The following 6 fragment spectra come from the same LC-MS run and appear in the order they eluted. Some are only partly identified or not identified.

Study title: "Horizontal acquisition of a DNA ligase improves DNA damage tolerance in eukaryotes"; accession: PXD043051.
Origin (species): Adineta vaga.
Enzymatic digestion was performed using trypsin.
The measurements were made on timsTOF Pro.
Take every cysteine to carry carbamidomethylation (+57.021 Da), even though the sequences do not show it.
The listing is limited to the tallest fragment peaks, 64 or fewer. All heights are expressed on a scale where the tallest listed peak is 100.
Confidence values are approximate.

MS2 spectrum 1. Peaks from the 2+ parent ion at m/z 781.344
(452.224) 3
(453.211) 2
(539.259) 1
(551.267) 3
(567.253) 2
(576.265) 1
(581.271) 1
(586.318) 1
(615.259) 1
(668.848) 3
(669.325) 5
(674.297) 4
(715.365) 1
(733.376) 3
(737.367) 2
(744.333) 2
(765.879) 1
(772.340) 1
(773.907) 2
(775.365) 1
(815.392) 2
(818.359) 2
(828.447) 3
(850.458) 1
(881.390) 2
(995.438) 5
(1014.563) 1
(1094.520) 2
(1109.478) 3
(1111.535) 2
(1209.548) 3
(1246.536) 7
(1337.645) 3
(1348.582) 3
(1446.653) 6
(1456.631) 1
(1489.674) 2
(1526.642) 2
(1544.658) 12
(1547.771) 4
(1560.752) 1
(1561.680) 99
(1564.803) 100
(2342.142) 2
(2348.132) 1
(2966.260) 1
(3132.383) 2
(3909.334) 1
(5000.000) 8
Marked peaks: {"452.22": "y3", "581.27": "y4", "744.33": "y5", "881.39": "y6", "995.44": "y7", "1109.48": "y8", "1246.54": "y9", "674.30": "y10²⁺", "1446.65": "y11", "453.21": "b4", "567.25": "b5", "818.36": "b7", "615.26": "y9-NH3²⁺", "539.26": "a5", "772.34": "precursor-H2O²⁺", "1561.68": "precursor"}
Leading candidate: DVTHNNHYENYR
Match confidence: probable
Next best: none in contention

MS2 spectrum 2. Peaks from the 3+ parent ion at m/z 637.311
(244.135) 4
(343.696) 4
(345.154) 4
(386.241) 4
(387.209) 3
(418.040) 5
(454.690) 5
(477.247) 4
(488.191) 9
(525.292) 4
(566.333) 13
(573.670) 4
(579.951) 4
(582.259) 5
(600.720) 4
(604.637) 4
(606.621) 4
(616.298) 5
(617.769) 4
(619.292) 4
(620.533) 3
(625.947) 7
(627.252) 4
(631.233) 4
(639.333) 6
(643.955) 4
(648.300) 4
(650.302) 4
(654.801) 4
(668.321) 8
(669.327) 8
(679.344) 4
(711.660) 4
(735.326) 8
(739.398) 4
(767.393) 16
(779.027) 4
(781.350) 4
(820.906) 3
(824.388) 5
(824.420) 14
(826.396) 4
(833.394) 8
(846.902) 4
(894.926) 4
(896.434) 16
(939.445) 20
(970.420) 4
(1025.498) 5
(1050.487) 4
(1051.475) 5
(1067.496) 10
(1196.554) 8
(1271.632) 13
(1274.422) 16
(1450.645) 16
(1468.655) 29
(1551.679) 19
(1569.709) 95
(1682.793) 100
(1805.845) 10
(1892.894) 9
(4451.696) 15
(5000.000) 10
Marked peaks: {"566.33": "y4", "824.42": "y6", "939.45": "y7", "1067.50": "y8", "1196.55": "y9", "1468.66": "y12", "1569.71": "y13", "1682.79": "y14", "386.24": "y3-NH3", "1050.49": "y8-NH3", "1450.65": "y12-H2O", "1551.68": "y13-H2O", "833.39": "y14-NH3²⁺", "826.40": "b8-NH3"}
Leading candidate: NLLTGNTEQDEEYQKK
Match confidence: secure
Next best: none in contention

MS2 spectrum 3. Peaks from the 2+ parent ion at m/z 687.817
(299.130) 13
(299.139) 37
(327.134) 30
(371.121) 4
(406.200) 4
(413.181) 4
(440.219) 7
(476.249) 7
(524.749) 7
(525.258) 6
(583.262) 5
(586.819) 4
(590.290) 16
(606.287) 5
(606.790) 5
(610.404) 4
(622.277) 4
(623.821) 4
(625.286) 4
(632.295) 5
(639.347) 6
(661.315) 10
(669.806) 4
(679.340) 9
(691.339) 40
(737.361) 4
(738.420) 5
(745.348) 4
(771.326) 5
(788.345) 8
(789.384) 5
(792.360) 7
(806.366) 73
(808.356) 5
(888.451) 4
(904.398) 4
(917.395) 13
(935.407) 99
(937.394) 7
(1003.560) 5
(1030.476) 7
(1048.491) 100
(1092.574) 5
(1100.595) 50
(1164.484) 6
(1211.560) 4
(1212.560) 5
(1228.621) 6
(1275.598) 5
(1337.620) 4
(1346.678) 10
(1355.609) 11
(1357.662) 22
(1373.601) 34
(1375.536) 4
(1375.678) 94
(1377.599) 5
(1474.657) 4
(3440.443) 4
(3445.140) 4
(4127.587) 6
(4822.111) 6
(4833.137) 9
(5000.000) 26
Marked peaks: {"476.25": "y4", "590.29": "y5", "691.34": "y6", "806.37": "y7", "935.41": "y8", "1048.49": "y9", "524.75": "y9²⁺", "1211.56": "y10", "606.29": "y10²⁺", "327.13": "b2", "440.22": "b3", "788.35": "y7-H2O", "917.40": "y8-H2O", "1030.48": "y9-H2O", "299.14": "a2", "406.20": "int. YLE", "606.79": "y10²⁺ M+1", "1212.56": "y10 M+1"}
Leading candidate: YYLEDTNAETR
Match confidence: secure
Next best: none in contention

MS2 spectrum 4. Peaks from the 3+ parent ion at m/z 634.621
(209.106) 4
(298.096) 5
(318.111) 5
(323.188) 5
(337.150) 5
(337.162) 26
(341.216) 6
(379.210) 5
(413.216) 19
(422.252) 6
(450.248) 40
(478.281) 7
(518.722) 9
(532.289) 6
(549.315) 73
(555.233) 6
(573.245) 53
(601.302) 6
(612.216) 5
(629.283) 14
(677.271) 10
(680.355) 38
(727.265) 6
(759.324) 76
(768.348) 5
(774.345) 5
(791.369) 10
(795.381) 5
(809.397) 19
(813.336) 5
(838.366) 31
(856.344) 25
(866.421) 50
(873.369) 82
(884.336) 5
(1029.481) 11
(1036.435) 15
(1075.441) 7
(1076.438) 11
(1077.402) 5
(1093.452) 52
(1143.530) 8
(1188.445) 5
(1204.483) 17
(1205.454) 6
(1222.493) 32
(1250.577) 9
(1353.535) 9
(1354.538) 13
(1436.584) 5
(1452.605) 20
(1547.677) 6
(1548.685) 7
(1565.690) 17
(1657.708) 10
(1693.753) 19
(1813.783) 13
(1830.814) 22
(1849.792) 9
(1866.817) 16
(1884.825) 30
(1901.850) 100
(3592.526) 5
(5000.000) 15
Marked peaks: {"413.22": "y3", "573.25": "y4", "759.32": "y5", "873.37": "y6", "1036.44": "y7", "518.72": "y7²⁺", "1093.45": "y8", "1222.49": "y9", "1353.54": "y10", "677.27": "y10²⁺", "1452.61": "y11", "1565.69": "y12", "1693.75": "y13", "1830.81": "y14", "209.11": "b2", "337.16": "b3", "450.25": "b4", "549.32": "b5", "680.36": "b6", "809.40": "b7", "866.42": "b8", "1029.48": "b9", "1143.53": "b10", "555.23": "y4-H2O", "856.34": "y6-NH3", "1075.44": "y8-H2O", "1204.48": "y9-H2O", "1547.68": "y12-H2O", "774.35": "y12-H2O²⁺", "838.37": "y13-H2O²⁺", "1813.78": "y14-NH3", "532.29": "b5-NH3", "422.25": "a4", "1901.85": "precursor", "298.10": "int. CH", "318.11": "int. MEG", "341.22": "int. QLV", "379.21": "int. HQL", "478.28": "int. HQLV", "1354.54": "y10 M+1", "1548.69": "y12-H2O M+1"}
Leading candidate: AHQLVMEGYNWCHEK
Match confidence: secure
Next best: none in contention

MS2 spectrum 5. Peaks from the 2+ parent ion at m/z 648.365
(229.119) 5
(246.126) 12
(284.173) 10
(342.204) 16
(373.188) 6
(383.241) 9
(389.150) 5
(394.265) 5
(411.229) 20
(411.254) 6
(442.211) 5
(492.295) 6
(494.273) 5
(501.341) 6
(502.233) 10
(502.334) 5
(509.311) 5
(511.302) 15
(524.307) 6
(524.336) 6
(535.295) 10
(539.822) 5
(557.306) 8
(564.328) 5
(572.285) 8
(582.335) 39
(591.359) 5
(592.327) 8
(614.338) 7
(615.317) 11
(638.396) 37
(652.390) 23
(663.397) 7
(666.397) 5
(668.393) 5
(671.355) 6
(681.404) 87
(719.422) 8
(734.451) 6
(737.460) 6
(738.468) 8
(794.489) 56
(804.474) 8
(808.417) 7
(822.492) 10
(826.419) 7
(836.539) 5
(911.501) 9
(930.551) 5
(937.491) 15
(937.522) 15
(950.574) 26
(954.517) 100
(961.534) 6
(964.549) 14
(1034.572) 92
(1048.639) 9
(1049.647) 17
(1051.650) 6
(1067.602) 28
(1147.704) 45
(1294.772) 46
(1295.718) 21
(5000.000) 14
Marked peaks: {"284.17": "y2", "383.24": "y3", "511.30": "y4", "582.34": "y5", "681.40": "y6", "794.49": "y7", "954.52": "y8", "1067.60": "y9", "229.12": "b2", "342.20": "b3", "502.23": "b4", "615.32": "b5", "494.27": "y4-NH3", "937.49": "y8-NH3", "1295.72": "precursor", "373.19": "int. CIV"}
Leading candidate: DLICIVAQVHK
Match confidence: favoured
Next best: DIICIVAQVHK [outside chance]
I/L variants: identical fragment masses.
Apparently also in the isolation window: FPVNVVHGLLAK [z=2] - y5 501.34, b5 557.31, y6 638.40, y8 836.54, y9 950.57, y10 1049.65

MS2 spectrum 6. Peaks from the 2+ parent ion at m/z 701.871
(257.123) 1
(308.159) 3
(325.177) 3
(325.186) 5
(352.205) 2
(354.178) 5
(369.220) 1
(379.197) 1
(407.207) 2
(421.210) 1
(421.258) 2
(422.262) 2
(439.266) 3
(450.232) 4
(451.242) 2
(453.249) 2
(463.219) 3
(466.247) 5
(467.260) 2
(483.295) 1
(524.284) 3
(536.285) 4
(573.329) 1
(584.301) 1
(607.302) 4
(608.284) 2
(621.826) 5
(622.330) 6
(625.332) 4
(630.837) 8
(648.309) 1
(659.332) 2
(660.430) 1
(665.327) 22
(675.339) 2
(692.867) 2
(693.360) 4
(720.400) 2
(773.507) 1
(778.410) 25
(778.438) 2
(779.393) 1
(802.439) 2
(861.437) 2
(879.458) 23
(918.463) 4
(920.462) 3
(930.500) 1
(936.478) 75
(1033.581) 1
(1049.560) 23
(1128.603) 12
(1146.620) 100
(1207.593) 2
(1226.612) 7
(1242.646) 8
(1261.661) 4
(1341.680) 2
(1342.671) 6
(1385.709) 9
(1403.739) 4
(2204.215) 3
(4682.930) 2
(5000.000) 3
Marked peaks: {"421.26": "y3", "536.29": "y4", "665.33": "y5", "778.41": "y6", "879.46": "y7", "936.48": "y8", "1049.56": "y9", "1146.62": "y10", "630.84": "y11²⁺", "257.12": "b3", "354.18": "b4", "467.26": "b5", "524.28": "b6", "625.33": "b7", "648.31": "y5-NH3", "861.44": "y7-H2O", "918.46": "y8-H2O", "1128.60": "y10-H2O", "1242.65": "y11-H2O", "621.83": "y11-H2O²⁺", "450.23": "b5-NH3", "720.40": "b8-H2O", "439.27": "a5", "692.87": "precursor-H2O²⁺", "693.36": "precursor-NH3²⁺", "325.19": "int. NPL", "622.33": "y11-H2O²⁺ M+1"}
Leading candidate: AANPLGTIEDFVR
Match confidence: secure
Next best: none in contention